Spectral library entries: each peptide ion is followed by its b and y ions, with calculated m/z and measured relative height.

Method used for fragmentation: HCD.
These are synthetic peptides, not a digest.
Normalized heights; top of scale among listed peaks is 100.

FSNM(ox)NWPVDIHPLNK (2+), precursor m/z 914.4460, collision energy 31
147.113	3	y1
261.156	16	y2
349.151	9	b3
374.240	6	y3
471.293	77	y4
496.186	8	b4
608.352	15	y5
609.835	3	y10^2+
610.229	6	b5
721.436	16	y6
740.374	1	y12^2+
796.308	11	b6
836.462	13	y7
840.912	2	y14^2+
935.531	5	y8
992.429	2	b8
1032.584	100	y9
1218.663	17	y10
1220.541	2	b10
1332.706	8	y11
1357.599	5	b11

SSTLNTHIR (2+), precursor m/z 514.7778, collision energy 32
175.071	13	b2
175.119	19	y1
263.658	1	y4^2+
276.119	10	b3
288.203	14	y2
320.680	7	y5^2+
377.222	13	y6^2+
389.203	2	b4
425.262	20	y3
427.746	23	y7^2+
471.262	11	y8^2+
503.246	1	b5
526.310	34	y4
604.294	1	b6
640.353	100	y5
741.353	3	b7
753.437	49	y6
854.484	34	y7
941.516	3	y8

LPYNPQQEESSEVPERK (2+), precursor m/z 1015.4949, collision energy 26
211.144	10	b2
303.214	9	y2
374.207	9	b3
488.250	41	b4
529.309	76	y4
585.303	4	b5
628.378	18	y5
713.362	6	b6
757.420	7	y6
771.873	54	y13^2+
828.895	57	y14^2+
841.420	6	b7
844.452	9	y7
910.427	45	y15^2+
931.484	14	y8
942.442	12	b16^2+
958.953	100	y16^2+
970.463	7	b8
1060.527	12	y9
1099.505	7	b9
1186.537	3	b10
1189.570	16	y10
1317.628	14	y11
1402.612	12	b12
1445.687	7	y12
1501.681	32	b13
1542.740	83	y13
1656.782	15	y14
1727.776	5	b15
1819.846	14	y15

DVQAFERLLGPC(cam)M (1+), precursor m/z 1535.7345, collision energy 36
215.103	10	b2
310.089	13	y2
343.161	56	b3
407.142	53	y3
414.198	92	b4
464.163	40	y4
561.267	35	b5
577.247	16	y5
690.309	33	b6
690.331	33	y6
846.410	100	b7
846.432	100	y7
959.495	10	b8
975.475	6	y8
1072.579	10	b9
1122.543	3	y9
1129.600	6	b10
1193.581	4	y10

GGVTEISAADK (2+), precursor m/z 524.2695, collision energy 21
115.050	1	b2
147.113	3	y1
214.119	39	b3
262.140	7	y2
315.166	31	b4
333.177	6	y3
367.190	1	y7^2+
404.214	14	y4
417.714	39	y8^2+
444.209	23	b5
467.248	23	y9^2+
491.246	44	y5
495.759	2	y10^2+
557.293	14	b6
604.330	57	y6
644.325	6	b7
715.362	3	b8
733.373	51	y7
786.399	3	b9
834.420	100	y8
901.426	2	b10
933.489	1	y9

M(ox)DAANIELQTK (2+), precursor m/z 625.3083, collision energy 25
147.113	51	y1
248.160	30	y2
263.070	90	b2
334.107	100	b3
376.219	17	y3
405.144	32	b4
489.303	34	y4
618.346	71	y5
632.271	24	b6
731.430	44	y6
845.473	74	y7
916.510	82	y8
987.547	49	y9
1002.456	14	b9
1102.574	15	y10

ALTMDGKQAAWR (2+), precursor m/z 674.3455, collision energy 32
175.119	48	y1
185.128	60	b2
286.176	48	b3
361.198	12	y2
408.727	9	y7^2+
432.235	13	y3
466.241	25	y8^2+
503.272	21	y4
531.761	42	y9^2+
582.285	77	y10^2+
631.331	43	y5
638.827	21	y11^2+
759.426	17	y6
816.448	77	y7
931.474	100	y8
1062.515	48	y9
1163.563	58	y10

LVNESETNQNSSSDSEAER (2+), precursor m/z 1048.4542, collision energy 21
175.119	21	y1
213.160	9	b2
304.162	17	y2
327.203	18	b3
375.199	34	y3
456.245	25	b4
504.241	14	y4
543.277	18	b5
591.273	29	y5
672.320	25	b6
706.300	21	y6
773.368	24	b7
793.332	40	y7
820.835	6	y15^2+
880.364	39	y8
885.356	12	y16^2+
887.411	17	b8
942.378	100	y17^2+
967.396	49	y9
991.912	8	y18^2+
1015.469	35	b9
1081.439	66	y10
1129.512	20	b10
1209.498	31	y11
1216.544	20	b11
1303.576	6	b12
1323.541	46	y12
1390.608	5	b13
1424.588	48	y13
1505.635	7	b14
1553.631	23	y14
1640.663	22	y15
1721.710	9	b16
1769.706	4	y16
1792.747	4	b17

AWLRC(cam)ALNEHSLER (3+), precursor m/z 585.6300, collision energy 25
175.119	33	y1
258.124	22	b2
321.172	98	y5^2+
385.693	21	y6^2+
493.255	24	b8^2+
504.278	100	y4
626.306	71	b10^2+
641.337	100	y5
749.383	98	y12^2+
758.377	25	b6
790.886	37	b13^2+
871.461	28	b7
884.422	34	y7
985.504	35	b8
1114.546	32	b9

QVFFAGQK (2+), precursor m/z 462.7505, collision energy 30
147.113	100	y1
228.134	21	b2
275.171	16	y2
332.193	31	y3
349.187	13	y6^2+
403.230	96	y4
550.298	62	y5
697.367	94	y6

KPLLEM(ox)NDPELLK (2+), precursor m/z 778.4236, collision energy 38
147.113	48	y1
226.155	18	b2
260.197	40	y2
339.239	22	b3
373.281	23	y3
421.726	1	b7^2+
452.323	22	b4
479.239	6	b8^2+
502.324	4	y4
527.766	3	b9^2+
581.366	19	b5
592.287	3	b10^2+
599.376	100	y5
648.829	1	b11^2+
714.403	5	y6
728.401	3	b6
828.446	5	y7
842.444	4	b7
957.471	31	b8
975.482	4	y8
1104.524	5	y9
1183.566	15	b10
1217.608	4	y10
1296.650	4	b11
1330.692	2	y11
1409.734	1	b12
1427.745	2	y12

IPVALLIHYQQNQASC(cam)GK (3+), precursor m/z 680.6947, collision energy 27
147.113	10	y1
204.134	6	y2
211.144	20	b2
310.213	8	b3
364.165	5	y3
381.250	8	b4
429.284	3	b8^2+
446.701	2	y8^2+
451.197	5	y4
494.334	8	b5
522.234	7	y5
574.845	3	b10^2+
592.262	5	y10^2+
607.418	5	b6
660.791	16	y11^2+
717.333	14	y12^2+
759.925	2	b13^2+
764.336	5	y7
773.875	20	y13^2+
830.417	31	y14^2+
865.936	100	y15^2+
892.394	6	y8
915.470	72	y16^2+
963.996	44	y17^2+
1020.453	7	y9
1183.516	8	y10
1320.575	6	y11